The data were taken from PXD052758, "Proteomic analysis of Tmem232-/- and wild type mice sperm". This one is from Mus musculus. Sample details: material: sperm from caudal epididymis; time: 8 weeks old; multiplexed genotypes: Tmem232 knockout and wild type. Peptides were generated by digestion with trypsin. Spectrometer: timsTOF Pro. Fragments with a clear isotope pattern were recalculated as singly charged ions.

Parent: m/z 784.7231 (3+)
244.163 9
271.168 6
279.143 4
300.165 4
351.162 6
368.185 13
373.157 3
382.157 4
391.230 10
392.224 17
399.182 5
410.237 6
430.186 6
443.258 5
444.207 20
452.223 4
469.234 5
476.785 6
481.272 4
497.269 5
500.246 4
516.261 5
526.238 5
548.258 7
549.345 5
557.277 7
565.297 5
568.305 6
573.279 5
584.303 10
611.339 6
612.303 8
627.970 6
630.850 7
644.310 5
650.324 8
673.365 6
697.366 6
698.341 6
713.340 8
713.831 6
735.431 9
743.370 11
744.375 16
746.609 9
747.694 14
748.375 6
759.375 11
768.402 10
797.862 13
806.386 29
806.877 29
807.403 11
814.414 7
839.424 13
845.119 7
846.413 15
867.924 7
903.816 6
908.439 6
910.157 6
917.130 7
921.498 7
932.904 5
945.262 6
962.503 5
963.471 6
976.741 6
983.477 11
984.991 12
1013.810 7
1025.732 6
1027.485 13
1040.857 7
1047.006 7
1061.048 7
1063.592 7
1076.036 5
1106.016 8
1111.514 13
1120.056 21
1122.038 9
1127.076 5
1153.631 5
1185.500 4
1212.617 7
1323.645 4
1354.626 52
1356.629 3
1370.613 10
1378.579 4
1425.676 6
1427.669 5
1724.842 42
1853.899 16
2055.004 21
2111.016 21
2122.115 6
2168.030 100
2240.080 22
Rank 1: LAGGSLELWAGSVEHSFGYFPK, confident
Elemental formula: C111H158N26O31
Calculated monoisotopic mass: 2351.1586 Da
Bond coverage: 12 of 21
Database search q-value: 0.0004
Source protein: Transport and Golgi organization protein 1 homolog (Mia3, Q8BI84)
Taxon: Mus musculus
Observed mass: 2351.147 Da
Peak assignments: 244.163 y2 | 391.230 y3 | 481.272 b6-18 | 500.246 int. ELWA | 713.340 y13^2 | 797.862 y14-17^2 | 806.386 y14^2 | 1027.485 y18^2 | 1047.006 y19-18^2 | 1111.514 y9 | 1120.056 y21^2 | 1354.626 y12 | 1425.676 y13 | 1724.842 y15 | 1853.899 y16 | 2111.016 y19 | 2168.030 y20